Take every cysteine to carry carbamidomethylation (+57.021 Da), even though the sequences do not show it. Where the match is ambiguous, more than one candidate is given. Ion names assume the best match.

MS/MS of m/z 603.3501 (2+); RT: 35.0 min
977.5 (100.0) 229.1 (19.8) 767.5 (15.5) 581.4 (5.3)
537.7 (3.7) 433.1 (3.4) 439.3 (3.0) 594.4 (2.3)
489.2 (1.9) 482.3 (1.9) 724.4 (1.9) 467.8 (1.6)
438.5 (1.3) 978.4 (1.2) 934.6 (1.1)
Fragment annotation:
229.1 → y(2)
439.3 → y(4)
724.4 → y(7)
482.3 → b(4)
581.4 → b(5)
767.5 → b(7)
977.5 → b(9)
537.7 → b(10) 2+
934.6 → y(9)-H2O
594.4 → p-H2O 2+
978.4 → b(9) iso1
Call: RPEVVGEPLPL
Estimated probability: 0.99
Modifications: none
Formula: C55H92N14O16
Calculated mass: 1204.6816 Da
Intensity explained: 95%
Cleavages seen: 5 of 10
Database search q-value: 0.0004
Species: Anaerotignum neopropionicum
Precursor neutral mass: 1204.686 Da
Cleavage: one end was not made by the enzyme

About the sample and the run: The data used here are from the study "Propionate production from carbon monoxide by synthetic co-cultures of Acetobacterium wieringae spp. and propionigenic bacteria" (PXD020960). The study's record names Acetobacterium wieringae and Anaerotignum neopropionicum DSM 3847. Experimental condition: strain: Acetobacterium wieringae strain JM + Anaerotignum neopropionicum DSM 3847; material: cell pellet; treatment: carbon monoxide with 20 mM acetate; medium: basal medium with 1 mM formate, 0.1 g/L yeast extract, 20 mM acetate, CO/N2/CO2 (50:30:20) headspace; time: day 15; extract: SDS lysate, in-gel trypsin digest; fraction: gel slice 2. The peptides come from proteins digested with trypsin. Instrument: LTQ Orbitrap; fragmentation: CID. Fragments were measured at unit resolution, so match them within 0.5 m/z.